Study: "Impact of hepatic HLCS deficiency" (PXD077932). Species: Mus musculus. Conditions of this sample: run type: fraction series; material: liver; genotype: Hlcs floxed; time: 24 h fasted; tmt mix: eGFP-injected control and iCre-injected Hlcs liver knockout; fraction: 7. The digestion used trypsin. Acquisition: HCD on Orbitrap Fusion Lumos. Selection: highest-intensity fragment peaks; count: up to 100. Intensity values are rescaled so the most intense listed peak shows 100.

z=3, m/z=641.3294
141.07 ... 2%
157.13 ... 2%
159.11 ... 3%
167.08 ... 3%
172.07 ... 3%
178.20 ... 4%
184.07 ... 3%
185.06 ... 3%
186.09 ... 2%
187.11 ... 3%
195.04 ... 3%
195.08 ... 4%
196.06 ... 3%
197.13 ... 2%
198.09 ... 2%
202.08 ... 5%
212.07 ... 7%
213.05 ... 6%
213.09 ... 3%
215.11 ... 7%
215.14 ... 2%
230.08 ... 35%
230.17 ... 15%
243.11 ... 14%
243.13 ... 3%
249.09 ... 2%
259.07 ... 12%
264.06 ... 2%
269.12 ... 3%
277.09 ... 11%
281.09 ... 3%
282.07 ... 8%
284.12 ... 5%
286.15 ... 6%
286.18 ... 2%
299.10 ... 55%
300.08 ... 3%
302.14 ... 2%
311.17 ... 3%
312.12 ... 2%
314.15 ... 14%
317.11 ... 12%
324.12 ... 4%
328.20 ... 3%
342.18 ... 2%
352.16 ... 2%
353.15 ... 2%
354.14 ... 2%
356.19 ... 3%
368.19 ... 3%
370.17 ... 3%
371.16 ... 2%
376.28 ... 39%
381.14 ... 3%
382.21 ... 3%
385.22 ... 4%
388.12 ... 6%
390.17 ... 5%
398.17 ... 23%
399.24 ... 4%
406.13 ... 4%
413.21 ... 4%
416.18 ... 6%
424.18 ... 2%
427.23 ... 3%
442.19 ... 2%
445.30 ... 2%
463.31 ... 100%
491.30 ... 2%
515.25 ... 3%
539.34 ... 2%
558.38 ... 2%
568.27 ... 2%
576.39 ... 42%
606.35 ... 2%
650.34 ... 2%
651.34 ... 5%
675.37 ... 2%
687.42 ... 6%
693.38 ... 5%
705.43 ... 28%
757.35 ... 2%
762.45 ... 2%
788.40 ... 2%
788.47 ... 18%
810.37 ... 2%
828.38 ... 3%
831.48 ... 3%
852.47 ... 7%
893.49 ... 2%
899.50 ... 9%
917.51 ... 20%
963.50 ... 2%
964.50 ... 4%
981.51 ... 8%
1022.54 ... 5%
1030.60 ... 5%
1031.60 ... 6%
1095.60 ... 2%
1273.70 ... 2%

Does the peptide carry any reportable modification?
Yes, list oxidation on M13 and a TMT 6/10/11-plex tag on K17.

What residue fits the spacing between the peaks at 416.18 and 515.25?
For a gap of 99.07, the match is valine (V), with residue mass 99.07.

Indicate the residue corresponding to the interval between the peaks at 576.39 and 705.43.
Delta = 129.04; match: glutamate (E) (residue mass 129.04).

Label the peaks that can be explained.
376.28 y1+ +K(+229.16); 463.31 y2+ +S; 576.39 y3+ +L; 705.43 y4+ +E; 852.47 y5+ +M(+15.99); 981.51 y6+ +E; 230.08 b2+ +ND; 317.11 b3+ +S; 416.18 b4+ +V; 515.25 b5+ +V; 757.35 b9+; 828.38 b10+ +A; 445.30 y2-H2O+; 558.38 y3-H2O+; 687.42 y4-H2O+; 788.47 y5-CH4SO+; 917.51 y6-CH4SO+; 963.50 y6-H2O+; 1030.60 y7-CH4SO+; 212.07 b2-H2O+; 213.05 b2-NH3+; 299.10 b3-H2O+; 300.08 b3-NH3+; 398.17 b4-H2O+; 568.27 b6-H2O+; 810.37 b10-H2O+; 202.08 a2+; 159.11 int. SV-CO; 172.07 int. GGG; 186.09 int. AGG; 187.11 int. SV; 215.14 int. IE-CO; 243.11 int. AGGG; 243.13 int. IE; 249.09 int. EM(+15.99)-CO; 259.07 int. EM(+15.99)-H2O; 277.09 int. EM(+15.99); 284.12 int. DSV-H2O; 286.18 int. SVV; 302.14 int. DSV; 388.12 int. EM(+15.99)E-H2O; 390.17 int. IEM(+15.99); 406.13 int. EM(+15.99)E; 230.17 intact tag; 1031.60 y7-CH4SO+ isotope

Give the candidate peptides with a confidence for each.
NDSVVAGGGAIEM(+15.99)ELSK(+229.16)
Confidence: firm, 99%

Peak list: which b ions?
b2, b3, b4, b5, b9 and b10.